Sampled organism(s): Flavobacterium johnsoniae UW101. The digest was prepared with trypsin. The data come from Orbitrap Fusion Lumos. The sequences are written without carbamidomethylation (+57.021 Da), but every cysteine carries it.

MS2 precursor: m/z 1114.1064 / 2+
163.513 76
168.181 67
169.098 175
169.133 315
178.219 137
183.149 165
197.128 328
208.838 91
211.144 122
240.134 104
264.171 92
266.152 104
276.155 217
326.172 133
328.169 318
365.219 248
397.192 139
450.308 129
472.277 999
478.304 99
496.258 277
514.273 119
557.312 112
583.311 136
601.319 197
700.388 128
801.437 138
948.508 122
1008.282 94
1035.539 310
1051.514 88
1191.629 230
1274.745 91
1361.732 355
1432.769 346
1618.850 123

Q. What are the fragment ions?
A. int PA = 169.098 | int PV-CO = 169.133 | a2+ = 183.149 | int PV = 197.128 | b2+ = 211.144 | b3-H2O+ = 264.171 | int PAP = 266.152 | y2+ = 276.155 | int VEP = 326.172 | int PVM = 328.169 | int PAPV = 365.219 | a5+ = 450.308 | y4+ = 472.277 | b5+ = 478.304 | int PAPVM = 496.258 | int PVMSV = 514.273 | y5-H2O+ = 583.311 | y5+ = 601.319 | y6+ = 700.388 | y7+ = 801.437 | y8+ = 948.508 | y9+ = 1035.539 | y11+ = 1191.629 | y13+ = 1361.732 | y14+ = 1432.769

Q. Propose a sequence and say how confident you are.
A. LPAPVMSVAGLGVSFTVEPVEK
Match confidence: 0.99
Competing matches: n/a